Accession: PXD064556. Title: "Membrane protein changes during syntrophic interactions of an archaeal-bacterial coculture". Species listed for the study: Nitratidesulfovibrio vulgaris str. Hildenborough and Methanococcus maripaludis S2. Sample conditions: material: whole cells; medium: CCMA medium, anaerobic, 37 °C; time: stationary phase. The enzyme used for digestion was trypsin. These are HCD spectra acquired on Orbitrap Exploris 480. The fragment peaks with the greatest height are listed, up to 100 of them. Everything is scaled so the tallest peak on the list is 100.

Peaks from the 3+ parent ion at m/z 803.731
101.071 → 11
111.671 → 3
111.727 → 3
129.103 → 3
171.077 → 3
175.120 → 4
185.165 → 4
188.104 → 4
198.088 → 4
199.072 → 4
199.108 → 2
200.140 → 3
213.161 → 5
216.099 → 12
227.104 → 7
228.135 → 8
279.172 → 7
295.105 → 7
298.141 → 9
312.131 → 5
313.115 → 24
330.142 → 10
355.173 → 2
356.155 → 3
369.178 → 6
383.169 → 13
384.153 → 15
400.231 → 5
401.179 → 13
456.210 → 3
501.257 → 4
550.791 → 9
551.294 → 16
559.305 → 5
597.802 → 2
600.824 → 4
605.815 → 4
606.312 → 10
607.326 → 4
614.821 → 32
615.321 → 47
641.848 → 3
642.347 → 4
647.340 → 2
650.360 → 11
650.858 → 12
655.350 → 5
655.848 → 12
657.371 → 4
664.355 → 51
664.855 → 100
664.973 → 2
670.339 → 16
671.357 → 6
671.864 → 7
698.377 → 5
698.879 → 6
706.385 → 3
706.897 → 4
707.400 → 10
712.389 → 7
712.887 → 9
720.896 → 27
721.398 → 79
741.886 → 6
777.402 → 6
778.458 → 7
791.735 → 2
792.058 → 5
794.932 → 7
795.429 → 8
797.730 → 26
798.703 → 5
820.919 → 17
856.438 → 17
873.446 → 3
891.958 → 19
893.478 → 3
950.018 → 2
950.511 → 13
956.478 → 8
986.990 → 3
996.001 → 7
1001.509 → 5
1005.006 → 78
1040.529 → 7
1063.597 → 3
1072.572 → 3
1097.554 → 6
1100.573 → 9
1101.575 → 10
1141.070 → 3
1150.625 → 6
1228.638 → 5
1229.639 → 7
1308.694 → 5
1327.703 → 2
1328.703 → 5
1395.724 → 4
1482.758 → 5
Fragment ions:
1005.006  y(20)++
797.730  p-H2O+++
313.115  b(3)-NH3
891.958  y(18)++
856.438  y(17)++
820.919  y(16)++
551.294  y(4)
384.153  b(4)-NH3
950.511  y(8)
401.179  b(4)
383.169  b(4)-H2O
216.099  b(2)
650.360  y(5)
101.071  a(1)
330.142  b(3)
298.141  internal-APE
956.478  y(19)++
1040.529  y(21)++
996.001  y(20)-H2O++
778.458  y(6)
1097.554  y(22)++
741.886  y(14)++
369.178  internal-APEA
698.879  y(13)++ 13C
777.402  y(15)++
1150.625  y(10)
698.377  y(13)++
312.131  b(3)-H2O
1482.758  y(14)
1308.694  y(12)
198.088  b(2)-H2O
1395.724  y(13)
188.104  a(2)
175.120  y(1)
199.072  b(2)-NH3
1063.597  y(9)
893.478  y(7)
1141.070  y(23)++
456.210  internal-PEAAS
Possible sequences:
1. QSNAPEAASASSGTSLGDKVTQFR	0.99
Monoisotopic mass: 2408.1568 Da
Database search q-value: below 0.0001
Source protein: Protein translocase subunit SecE (secE, Q727D3)
Residues: 5-28
Order not fixed by the main ion series: G13-T14, T21-F23
Likely also present: RKDKESEQVQVLF, charge 2, m/z 803.44; its peaks: y(2) 279.172, b(3) 400.231, b(5) 657.371, b(7) 873.446, b(8) 1001.509, b(9) 1100.573, b(10) 1228.638, b(11) 1327.703